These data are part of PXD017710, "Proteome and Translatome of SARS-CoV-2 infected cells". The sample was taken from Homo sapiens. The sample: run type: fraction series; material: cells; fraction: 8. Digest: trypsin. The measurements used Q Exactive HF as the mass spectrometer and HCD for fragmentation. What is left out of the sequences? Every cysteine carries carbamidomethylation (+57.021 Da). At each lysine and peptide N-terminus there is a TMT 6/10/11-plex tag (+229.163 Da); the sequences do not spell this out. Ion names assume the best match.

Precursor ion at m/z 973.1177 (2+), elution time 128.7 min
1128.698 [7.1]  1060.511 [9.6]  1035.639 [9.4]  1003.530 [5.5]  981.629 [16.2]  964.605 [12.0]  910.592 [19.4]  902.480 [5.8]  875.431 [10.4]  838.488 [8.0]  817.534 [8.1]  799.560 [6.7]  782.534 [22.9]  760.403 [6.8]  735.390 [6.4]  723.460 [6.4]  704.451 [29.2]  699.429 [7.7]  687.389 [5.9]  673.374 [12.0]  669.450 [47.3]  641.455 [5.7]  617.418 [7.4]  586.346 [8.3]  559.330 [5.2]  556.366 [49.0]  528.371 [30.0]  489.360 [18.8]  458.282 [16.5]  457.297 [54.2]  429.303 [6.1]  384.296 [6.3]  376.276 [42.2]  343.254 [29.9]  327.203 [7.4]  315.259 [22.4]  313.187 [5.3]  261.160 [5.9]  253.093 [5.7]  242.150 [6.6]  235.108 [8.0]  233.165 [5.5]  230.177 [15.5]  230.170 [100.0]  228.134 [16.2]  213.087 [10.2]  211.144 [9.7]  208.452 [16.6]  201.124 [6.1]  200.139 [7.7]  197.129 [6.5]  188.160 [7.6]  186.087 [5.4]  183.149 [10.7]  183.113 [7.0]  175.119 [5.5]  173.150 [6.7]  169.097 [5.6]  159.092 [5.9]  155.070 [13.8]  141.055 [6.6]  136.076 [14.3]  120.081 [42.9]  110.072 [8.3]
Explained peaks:
  376.28 y1 +K
  489.36 y2 +L
  617.42 y3 +Q
  704.45 y4 +S
  817.53 y5 +I
  964.61 y6 +F
  1035.64 y7 +A
  343.25 b1 +I
  457.30 b2 +N
  556.37 b3 +V
  669.45 b4 +L
  782.53 b5 +L
  910.59 b6 +Q
  981.63 b7 +A
  1128.70 b8 +F
  315.26 a1
  429.30 a2
  528.37 a3
  641.46 a4
  183.11 internal-IS-H2O
  201.12 internal-IS
  233.17 internal-FI-CO
  242.15 internal-LQ
  261.16 internal-FI
  313.19 internal-LQA
  327.20 internal-NVL
  120.08 imm F
  230.17 cleaved tag
Top candidate: INVLLQAFISQLK
Certainty: almost certain
Modified residues: only the fixed ones; Chemical formula: C86[13C]8H159N19[15N]2O22; Error: +1.6 ppm; Backbone bonds with an ion: 12 of 12; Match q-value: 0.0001; Protein match: U5 small nuclear ribonucleoprotein 200 kDa helicase (SNRNP200, O75643); Protein positions: 1059-1071; Measured neutral mass: 1944.221 Da